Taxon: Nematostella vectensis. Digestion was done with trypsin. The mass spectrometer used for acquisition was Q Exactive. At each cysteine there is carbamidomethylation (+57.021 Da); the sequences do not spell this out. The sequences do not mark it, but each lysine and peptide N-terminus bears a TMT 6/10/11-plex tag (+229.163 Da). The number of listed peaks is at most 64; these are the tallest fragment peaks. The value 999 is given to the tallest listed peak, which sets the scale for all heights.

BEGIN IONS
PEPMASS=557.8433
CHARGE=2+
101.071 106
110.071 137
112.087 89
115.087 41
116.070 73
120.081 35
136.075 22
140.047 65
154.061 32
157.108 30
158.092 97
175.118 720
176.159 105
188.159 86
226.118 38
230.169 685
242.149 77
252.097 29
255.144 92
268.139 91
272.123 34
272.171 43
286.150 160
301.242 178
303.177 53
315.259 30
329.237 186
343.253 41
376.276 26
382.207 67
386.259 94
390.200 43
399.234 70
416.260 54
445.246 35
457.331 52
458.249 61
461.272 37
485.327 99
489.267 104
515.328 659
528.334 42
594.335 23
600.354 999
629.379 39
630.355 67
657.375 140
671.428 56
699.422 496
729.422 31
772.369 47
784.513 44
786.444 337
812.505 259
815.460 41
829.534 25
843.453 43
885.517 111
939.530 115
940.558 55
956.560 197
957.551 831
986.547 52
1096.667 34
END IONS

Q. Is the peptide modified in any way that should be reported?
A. The answer is no.

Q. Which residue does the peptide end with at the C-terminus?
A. Arginine, R.

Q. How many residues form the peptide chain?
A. Peptide length = 8 residues.

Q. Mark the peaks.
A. 101.07 imm Q, 112.09 imm R-NH3, 157.11 y1-H2O, 158.09 y1-NH3, 175.12 y1, 230.17 whole tag, 242.15 internal LQ, 272.12 internal GVD, 286.15 y2-NH3, 301.24 a1, 303.18 y2, 329.24 b1, 386.26 b2, 399.23 y3-NH3, 416.26 y3, 457.33 a3, 485.33 b3, 515.33 y4, 600.35 b4, 630.36 y5, 671.43 a5, 699.42 b5, 729.42 y6, 784.51 a6, 786.44 y7, 812.51 b6, 940.56 b7

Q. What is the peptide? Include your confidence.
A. VGVDVLQR, 99%

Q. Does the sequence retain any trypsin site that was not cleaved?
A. Missed sites: 0.